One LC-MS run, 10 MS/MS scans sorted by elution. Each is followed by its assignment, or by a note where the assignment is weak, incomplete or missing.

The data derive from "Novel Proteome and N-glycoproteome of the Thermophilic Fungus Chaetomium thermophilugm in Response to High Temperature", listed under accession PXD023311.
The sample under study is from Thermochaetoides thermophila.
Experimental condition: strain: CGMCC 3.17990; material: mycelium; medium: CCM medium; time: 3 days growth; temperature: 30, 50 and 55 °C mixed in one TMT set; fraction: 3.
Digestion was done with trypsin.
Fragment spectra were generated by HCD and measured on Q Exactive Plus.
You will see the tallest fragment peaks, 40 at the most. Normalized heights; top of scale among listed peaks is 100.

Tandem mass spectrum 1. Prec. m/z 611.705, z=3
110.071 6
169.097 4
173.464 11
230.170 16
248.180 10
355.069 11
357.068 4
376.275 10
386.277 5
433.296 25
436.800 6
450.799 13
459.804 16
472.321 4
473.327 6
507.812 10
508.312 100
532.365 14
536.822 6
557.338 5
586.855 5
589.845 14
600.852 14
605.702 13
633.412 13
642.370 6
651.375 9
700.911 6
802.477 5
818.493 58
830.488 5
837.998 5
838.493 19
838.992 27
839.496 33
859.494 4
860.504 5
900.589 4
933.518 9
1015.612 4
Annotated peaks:
230.170 whole tag
376.275 y1+
386.277 b3++
433.296 y2+
450.799 b4++
508.312 b5++
532.365 y3+
536.822 b6++
600.852 b7++
605.702 prec-H2O+++
633.412 y4+
642.370 b8-H2O++
651.375 b8++
700.911 b9++
818.493 y6+
900.589 b4+
933.518 y7+
1015.612 b5+
Top hit: [+229.1629]-K[+229.1629]LAEN[+0.9840]GQTVGK[+229.1629]
Estimated confidence: 0.99

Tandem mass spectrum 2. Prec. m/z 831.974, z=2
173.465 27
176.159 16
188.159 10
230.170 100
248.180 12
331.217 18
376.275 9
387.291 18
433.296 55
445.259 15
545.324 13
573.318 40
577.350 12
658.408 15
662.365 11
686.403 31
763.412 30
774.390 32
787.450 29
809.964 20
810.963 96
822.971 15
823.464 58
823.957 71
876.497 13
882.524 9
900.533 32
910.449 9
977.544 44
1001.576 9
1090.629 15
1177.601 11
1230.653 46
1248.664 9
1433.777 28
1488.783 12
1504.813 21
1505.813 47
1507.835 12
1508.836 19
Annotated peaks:
230.170 whole tag
331.217 b1+
376.275 y1+
445.259 b2+
545.324 a3+
573.318 b3+
658.408 a4+
662.365 y3+
686.403 b4+
763.412 y4+
787.450 b5+
822.971 prec-H2O++
823.464 prec-NH3++
876.497 y5+
882.524 b6-H2O+
900.533 b6+
977.544 y6+
1001.576 b7+
1090.629 y7+
Top hit: [+229.1629]-TNQITITND[+57.0215]K[+229.1629]
Estimated confidence: 0.75

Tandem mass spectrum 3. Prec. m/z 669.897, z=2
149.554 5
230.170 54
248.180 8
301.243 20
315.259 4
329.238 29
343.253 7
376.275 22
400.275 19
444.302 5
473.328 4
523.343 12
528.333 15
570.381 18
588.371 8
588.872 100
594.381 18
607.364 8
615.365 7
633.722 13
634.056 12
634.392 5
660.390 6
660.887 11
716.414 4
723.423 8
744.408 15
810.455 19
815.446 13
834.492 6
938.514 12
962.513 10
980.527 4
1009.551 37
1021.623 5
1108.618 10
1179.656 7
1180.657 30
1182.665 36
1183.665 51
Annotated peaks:
230.170 whole tag
301.243 a1+
329.238 b1+
376.275 y1+
400.275 b2+
523.343 y2+
528.333 b3+
594.381 y3+
615.365 b4+
660.390 prec-H2O++
660.887 prec-NH3++
716.414 a5+
723.423 y4+
744.408 b5+
810.455 y5+
815.446 b6+
938.514 y6+
962.513 b7+
1009.551 y7+
Top hit: [+229.1629]-VAQSEAFK[+229.1629] with an M+1 precursor
Estimated confidence: 0.99

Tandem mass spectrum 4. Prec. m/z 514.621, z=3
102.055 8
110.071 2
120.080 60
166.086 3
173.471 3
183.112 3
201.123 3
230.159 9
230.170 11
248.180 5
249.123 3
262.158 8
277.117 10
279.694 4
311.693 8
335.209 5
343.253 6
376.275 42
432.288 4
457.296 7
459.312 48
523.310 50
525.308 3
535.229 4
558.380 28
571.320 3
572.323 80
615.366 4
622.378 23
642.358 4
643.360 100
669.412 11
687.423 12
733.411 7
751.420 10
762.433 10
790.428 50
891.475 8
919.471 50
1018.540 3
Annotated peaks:
102.055 E immonium
120.080 F immonium
230.159 y2-CH4SO++
230.170 whole tag
249.123 internal-FE-CO
262.158 y2++
277.117 internal-FE
279.694 y3-CH4SO++
311.693 y3++
343.253 b1+
376.275 y1+
457.296 b2+
459.312 y2-CH4SO+
523.310 y2+
558.380 y3-CH4SO+
572.323 b3+
615.366 a4+
622.378 y3+
643.360 b4+
687.423 y4-CH4SO+
733.411 y4-H2O+
751.420 y4+
762.433 a5+
790.428 b5+
891.475 a6+
919.471 b6+
1018.540 b7+
Top hit: [+229.1629]-INDAFEVM[+15.9949]K[+229.1629] with an M+1 precursor
Estimated confidence: 0.99

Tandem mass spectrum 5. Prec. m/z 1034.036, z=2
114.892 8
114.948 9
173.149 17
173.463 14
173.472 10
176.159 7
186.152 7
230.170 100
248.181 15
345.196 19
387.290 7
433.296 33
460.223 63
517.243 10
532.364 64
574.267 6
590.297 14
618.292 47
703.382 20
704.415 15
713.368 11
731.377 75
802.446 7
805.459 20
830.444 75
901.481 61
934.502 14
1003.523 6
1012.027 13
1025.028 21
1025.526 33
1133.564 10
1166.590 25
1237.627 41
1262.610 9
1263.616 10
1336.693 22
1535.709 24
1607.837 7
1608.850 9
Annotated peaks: none
Top hit: no peptide assigned

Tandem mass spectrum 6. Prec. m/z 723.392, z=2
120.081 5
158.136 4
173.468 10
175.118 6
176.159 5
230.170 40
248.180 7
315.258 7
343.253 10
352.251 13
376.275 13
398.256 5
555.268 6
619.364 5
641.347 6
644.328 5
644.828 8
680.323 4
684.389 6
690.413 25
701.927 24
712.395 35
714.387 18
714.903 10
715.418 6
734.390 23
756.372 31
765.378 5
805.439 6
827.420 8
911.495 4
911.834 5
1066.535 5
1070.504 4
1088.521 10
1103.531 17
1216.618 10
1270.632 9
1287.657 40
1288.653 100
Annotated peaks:
120.081 F immonium
230.170 whole tag
315.258 a1+
343.253 b1+
376.275 y1+
619.364 b3+
690.413 y4+
714.387 prec-H2O++
756.372 b4+
827.420 y5+
1070.504 b7+
1103.531 y7+
Top hit: [+229.1629]-IFEDGWAK[+229.1629] plus a sodium ion in place of a proton (+21.982 Da), site not determined
Estimated confidence: 0.90

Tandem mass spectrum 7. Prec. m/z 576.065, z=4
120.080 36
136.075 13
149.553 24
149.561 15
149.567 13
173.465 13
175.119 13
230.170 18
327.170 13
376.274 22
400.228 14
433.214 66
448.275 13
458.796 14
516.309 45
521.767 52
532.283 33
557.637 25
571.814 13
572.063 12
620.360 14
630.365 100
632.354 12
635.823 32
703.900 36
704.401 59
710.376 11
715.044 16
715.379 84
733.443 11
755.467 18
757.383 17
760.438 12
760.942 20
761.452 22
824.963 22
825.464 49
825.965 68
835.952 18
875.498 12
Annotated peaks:
120.080 F immonium
175.119 y1+
230.170 whole tag
433.214 y5+
458.796 b4++
516.309 b5++
521.767 y10++
532.283 y6+
571.814 prec-NH3++++
572.063 prec-NH3++++ isotope
630.365 b7++
635.823 y12++
703.900 b8++
704.401 b8++ isotope
760.438 b9++
760.942 b9++ isotope
835.952 b10++
Top hit: [+229.1629]-LTK[+229.1629]DDIDFIEVVGGGSR + a sodium ion in place of a proton (+21.982 Da) (site open)
Estimated confidence: 0.90

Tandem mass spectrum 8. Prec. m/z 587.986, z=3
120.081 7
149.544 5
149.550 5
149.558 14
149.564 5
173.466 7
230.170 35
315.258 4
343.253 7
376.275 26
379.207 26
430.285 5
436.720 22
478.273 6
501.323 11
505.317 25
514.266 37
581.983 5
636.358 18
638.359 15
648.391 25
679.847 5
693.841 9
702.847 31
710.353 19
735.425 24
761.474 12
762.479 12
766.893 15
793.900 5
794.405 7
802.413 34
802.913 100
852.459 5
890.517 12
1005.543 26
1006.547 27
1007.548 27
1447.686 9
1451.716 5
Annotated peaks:
120.081 F immonium
230.170 whole tag
315.258 a1+
343.253 b1+
376.275 y1+
430.285 b2+
436.720 y5++
501.323 b3+
505.317 y2+
581.983 prec-H2O+++
636.358 y3+
648.391 b4+
710.353 y10++
735.425 y4+
761.474 b5+
890.517 b6+
Top hit: [+229.1629]-LSAFLEDVMEK[+229.1629], carrying a sodium ion in place of a proton (+21.982 Da) at an undetermined site
Estimated confidence: 0.90

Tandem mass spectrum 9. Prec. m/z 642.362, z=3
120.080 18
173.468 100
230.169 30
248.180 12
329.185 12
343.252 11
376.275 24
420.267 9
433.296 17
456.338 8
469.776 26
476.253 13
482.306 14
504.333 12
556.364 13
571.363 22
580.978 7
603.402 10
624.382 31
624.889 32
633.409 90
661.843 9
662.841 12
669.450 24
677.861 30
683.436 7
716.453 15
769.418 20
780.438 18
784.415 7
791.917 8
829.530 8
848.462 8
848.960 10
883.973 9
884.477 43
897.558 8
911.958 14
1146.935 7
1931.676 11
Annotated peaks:
230.169 whole tag
343.252 b1+
376.275 y1+
433.296 y2+
456.338 b2+
469.776 y7++
504.333 y3+
571.363 b3+
603.402 y4+
677.861 y11++
791.917 y13++
Top hit: [+229.1629]-LLDMAVDAIEVAGK[+229.1629] plus a sodium ion in place of a proton (+21.982 Da), site not determined
Estimated confidence: 0.90

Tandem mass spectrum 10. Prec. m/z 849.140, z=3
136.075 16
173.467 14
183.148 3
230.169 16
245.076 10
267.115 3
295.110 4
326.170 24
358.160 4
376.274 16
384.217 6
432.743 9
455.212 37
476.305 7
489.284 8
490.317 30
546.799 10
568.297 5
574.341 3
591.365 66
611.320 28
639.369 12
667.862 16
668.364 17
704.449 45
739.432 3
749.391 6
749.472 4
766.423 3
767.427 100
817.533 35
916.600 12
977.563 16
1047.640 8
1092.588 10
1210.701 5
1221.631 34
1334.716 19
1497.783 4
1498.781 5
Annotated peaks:
136.075 Y immonium
230.169 whole tag
245.076 internal-DE
267.115 internal-YM-CO
295.110 internal-YM
326.170 internal-PLD
358.160 internal-LDE
376.274 y1+
455.212 internal-PLDE
476.305 b2+
490.317 y2+
568.297 internal-PLDEL
574.341 y3-NH3+
591.365 y3+
639.369 b3+
704.449 y4+
739.432 a4+
767.427 b4+
817.533 y5+
916.600 y6+
977.563 b6+
1047.640 y7+
1092.588 b7+
1210.701 y8+
1221.631 b8+
1334.716 b9+
1497.783 b10+
1498.781 b10+ isotope
Top hit: [+229.1629]-FVYQPLDELYMVLITNK[+229.1629] with an M+1 precursor
Estimated confidence: 0.99